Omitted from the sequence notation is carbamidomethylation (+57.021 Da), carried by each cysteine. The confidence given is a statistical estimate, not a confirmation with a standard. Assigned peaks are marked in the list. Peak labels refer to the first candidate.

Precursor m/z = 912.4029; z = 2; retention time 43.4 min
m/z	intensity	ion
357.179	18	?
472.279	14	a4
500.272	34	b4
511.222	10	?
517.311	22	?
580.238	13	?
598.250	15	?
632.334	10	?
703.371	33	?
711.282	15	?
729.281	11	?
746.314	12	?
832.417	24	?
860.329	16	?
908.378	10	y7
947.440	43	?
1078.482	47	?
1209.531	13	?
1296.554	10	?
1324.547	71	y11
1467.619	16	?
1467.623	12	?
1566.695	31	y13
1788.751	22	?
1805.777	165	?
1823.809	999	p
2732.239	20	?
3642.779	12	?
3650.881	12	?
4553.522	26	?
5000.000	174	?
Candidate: KEEIPFGDSDECEIR
Confidence in the match: weak, 60%
Runners-up: none close
Observed mass: 1822.791 Da

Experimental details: The sample was taken from Adineta vaga. enzyme=trypsin. Acquisition was done on timsTOF Pro.